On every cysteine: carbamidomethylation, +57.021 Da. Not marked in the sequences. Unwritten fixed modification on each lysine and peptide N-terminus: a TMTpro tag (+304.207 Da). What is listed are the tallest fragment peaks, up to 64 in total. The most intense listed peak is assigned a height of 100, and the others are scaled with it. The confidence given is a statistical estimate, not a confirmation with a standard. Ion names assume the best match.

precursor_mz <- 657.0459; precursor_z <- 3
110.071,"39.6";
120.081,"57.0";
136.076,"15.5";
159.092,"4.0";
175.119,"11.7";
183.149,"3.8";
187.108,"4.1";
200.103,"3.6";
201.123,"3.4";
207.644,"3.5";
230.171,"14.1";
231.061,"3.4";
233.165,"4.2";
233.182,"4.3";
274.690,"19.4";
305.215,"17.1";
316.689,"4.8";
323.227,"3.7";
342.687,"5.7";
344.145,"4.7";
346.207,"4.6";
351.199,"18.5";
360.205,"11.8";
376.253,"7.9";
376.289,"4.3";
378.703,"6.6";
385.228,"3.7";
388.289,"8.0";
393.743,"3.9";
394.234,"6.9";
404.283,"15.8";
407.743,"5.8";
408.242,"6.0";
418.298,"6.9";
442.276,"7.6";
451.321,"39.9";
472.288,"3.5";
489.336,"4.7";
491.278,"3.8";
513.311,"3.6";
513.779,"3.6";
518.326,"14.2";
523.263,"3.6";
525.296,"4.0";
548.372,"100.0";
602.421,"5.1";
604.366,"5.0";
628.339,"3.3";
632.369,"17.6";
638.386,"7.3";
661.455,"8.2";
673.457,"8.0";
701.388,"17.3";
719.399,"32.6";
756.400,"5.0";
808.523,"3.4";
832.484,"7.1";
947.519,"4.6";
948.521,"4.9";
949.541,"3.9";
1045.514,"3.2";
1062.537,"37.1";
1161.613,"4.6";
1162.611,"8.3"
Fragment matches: 120.081 F immonium, 201.123 internal SI, 231.061 internal DD, 274.690 y2^2, 305.215 tag ion, 344.145 internal IDD, 376.289 a1, 404.283 b1, 451.321 y1, 518.326 b2, 548.372 y2, 632.369 b3, 661.455 y3, 701.388 b4-H2O, 719.399 b4, 808.523 y4, 832.484 b5, 947.519 b6, 948.521 b6 M+1, 1045.514 b7-NH3, 1062.537 b7, 1161.613 b8
Possible sequences:
1. VNNSIDDVFLPK (0.99)
Mods: only the fixed ones
Elemental formula: C77[13C]14H147N17[15N]4O26
Calculated mass: 1968.1177 Da
Explained intensity: 59%
Cleavages seen: 11 of 11
Observed mass: 1968.116 Da
Residues whose order the peaks leave open: none

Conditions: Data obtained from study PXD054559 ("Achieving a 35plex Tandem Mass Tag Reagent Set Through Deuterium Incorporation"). Sample from Homo sapiens. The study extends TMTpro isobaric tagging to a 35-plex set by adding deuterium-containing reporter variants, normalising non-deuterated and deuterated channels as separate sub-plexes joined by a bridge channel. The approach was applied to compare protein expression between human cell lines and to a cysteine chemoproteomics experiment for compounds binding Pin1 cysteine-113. Recorded for this sample: material: cells. The peptides come from proteins digested with trypsin. Ion dissociation was performed by HCD.